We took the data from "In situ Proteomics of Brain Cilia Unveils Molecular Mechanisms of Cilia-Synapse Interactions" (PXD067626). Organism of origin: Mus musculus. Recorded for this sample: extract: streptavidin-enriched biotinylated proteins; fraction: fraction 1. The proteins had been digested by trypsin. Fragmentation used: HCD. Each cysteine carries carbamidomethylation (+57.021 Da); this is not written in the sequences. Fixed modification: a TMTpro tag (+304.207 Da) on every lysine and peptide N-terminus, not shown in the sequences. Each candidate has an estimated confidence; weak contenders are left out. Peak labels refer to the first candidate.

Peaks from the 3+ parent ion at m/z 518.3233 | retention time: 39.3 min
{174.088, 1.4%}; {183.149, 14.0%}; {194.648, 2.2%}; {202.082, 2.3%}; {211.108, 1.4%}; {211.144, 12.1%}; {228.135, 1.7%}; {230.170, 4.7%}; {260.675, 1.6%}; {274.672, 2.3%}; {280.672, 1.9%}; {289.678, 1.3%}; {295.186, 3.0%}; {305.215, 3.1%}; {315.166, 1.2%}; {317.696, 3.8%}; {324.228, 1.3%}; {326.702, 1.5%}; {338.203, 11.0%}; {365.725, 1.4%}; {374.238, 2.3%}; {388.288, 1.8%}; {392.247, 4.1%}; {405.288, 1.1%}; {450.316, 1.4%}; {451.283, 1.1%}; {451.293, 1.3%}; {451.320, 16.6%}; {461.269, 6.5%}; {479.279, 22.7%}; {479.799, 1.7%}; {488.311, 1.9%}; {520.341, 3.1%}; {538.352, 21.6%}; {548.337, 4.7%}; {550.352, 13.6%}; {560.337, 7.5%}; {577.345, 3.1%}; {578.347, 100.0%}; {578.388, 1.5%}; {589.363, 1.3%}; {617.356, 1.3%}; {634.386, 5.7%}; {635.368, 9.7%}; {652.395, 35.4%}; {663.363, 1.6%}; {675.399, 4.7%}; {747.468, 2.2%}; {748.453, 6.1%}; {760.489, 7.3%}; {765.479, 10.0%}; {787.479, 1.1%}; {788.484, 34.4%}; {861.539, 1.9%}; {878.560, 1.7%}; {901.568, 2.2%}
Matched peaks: y1 +K (451.320) | y2 +S (538.352) | y3 +N (652.395) | y3 2+ (326.702) | y4 +L (765.479) | y5 +L (878.560) | y6 2+ +P (488.311) | b1 +S (392.247) | b2 +S (479.279) | b3 +V (578.347) | b4 +P (675.399) | b5 +L (788.484) | b6 +L (901.568) | y2-H2O (520.341) | y2-H2O 2+ (260.675) | y3-H2O (634.386) | y3-NH3 (635.368) | y3-H2O 2+ (317.696) | y4-H2O (747.468) | y4-NH3 (748.453) | y4-H2O 2+ (374.238) | y5-NH3 (861.539) | y6-NH3 2+ (479.799) | b2-H2O (461.269) | b3-H2O (560.337) | a2 (451.283) | a3 (550.352) | a5 (760.489) | internal NS-CO (174.088) | internal PL-CO (183.149) | internal NS (202.082) | internal PL (211.144) | internal LN (228.135) | internal LNS (315.166) | internal PLL (324.228) | whole tag (305.215)
Sequence: SSVPLLNSK
P(correct): 0.99
Modifications: only the fixed ones; Molecular formula: C57[13C]14H123N13[15N]4O20; Calculated monoisotopic mass: 1551.9481 Da; Error: -0.0 ppm; Explained intensity: 88%; Cleavages seen: 8 of 8; Species: Mus musculus; Observed mass: 1551.948 Da; Residues whose order the peaks leave open: none